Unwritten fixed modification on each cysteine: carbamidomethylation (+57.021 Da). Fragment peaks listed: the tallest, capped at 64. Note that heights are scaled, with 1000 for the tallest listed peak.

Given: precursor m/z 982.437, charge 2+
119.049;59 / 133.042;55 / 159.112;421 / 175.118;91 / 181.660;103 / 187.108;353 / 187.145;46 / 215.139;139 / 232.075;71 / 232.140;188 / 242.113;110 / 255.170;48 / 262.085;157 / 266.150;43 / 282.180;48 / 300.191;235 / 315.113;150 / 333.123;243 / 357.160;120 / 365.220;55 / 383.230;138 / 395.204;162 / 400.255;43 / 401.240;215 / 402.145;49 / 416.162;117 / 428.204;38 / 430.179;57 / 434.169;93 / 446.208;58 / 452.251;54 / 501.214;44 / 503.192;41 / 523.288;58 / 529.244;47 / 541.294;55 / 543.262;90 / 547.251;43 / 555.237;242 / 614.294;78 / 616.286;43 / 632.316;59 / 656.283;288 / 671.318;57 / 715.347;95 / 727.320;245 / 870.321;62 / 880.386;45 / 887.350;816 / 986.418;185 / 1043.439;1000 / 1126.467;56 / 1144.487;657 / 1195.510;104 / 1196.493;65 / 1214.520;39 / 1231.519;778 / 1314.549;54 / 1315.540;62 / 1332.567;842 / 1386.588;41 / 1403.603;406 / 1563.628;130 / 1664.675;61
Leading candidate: SVLTCATSTGVCATCYGR, 99%
PTMs: only the fixed ones
Calculated mass: 1962.8598 Da
Explained intensity: 85%
Bonds covered: 16 of 17
Source protein: DNA-directed RNA polymerase subunit beta' (rpoC, P9WGY7)
Location: 964-981
Neutral mass: 1962.859 Da
Order not fixed by the main ion series: S1-V2
Assigned peaks: 175.118 [y1], 232.140 [y2], 395.204 [y3], 555.237 [y4], 656.283 [y5], 727.320 [y6], 887.350 [y7], 986.418 [y8], 1043.439 [y9], 1144.487 [y10], 1231.519 [y11], 1332.567 [y12], 1403.603 [y13], 1563.628 [y14], 1664.675 [y15], 187.108 [b2], 300.191 [b3], 401.240 [b4], 870.321 [y7-17], 1126.467 [y10-18], 1314.549 [y12-18], 1315.540 [y12-17], 1386.588 [y13-17], 880.386 [y16-18^2+], 282.180 [b3-18], 383.230 [b4-18], 543.262 [b5-18], 614.294 [b6-18], 715.347 [b7-18], 159.112 [a2], 187.145 [internal-LT-28], 215.139 [internal-LT], 232.075 [internal-CA], 262.085 [internal-TC], 315.113 [internal-TCA-18], 333.123 [internal-TCA], 434.169 [internal-TCAT], 446.208 [internal-LTCA], 133.042 [immonium C(cam)]

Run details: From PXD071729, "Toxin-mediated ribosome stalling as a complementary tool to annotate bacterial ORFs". Source species: Mycobacterium tuberculosis H37Rv. The digestion used trypsin. The measurements were made on Orbitrap Eclipse.